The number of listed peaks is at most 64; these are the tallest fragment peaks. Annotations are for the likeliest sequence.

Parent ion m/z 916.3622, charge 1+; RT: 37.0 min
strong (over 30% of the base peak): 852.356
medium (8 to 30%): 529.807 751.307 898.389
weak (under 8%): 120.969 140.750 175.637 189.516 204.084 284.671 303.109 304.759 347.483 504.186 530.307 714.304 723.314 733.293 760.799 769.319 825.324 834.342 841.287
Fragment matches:
y2 +HM(+15.99) 303.109
y5 +GGS 504.186
b8 751.307
b8-18 733.293
Sequence: (-17.03)-QPFGGGSHM(+15.99)
Est. probability: 0.90
Modifications: cyclisation to pyroglutamate on the N-terminus and oxidation on M9
Monoisotopic mass: 915.3545 Da
Precursor error: +0.5 ppm
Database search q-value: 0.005
Source protein: Nuclear factor NF-kappa-B p100 subunit (NFKB2, Q00653)
Position in protein: 348-356
Protein's organism: Homo sapiens
Neutral mass: 915.355 Da

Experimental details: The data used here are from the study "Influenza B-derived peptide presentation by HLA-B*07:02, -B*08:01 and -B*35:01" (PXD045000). The sample derives from Homo sapiens. Sample conditions: strain: C1R.B*07:02; material: B-lymphoblastoid cells; genotype: transfected with HLA-B*07:02; treatment: uninfected; extract: HLA class I peptides immunopurified with W6/32 antibody; fraction: pool 1. No protease digestion was performed before the peptides were measured. Which instrument? Q Exactive.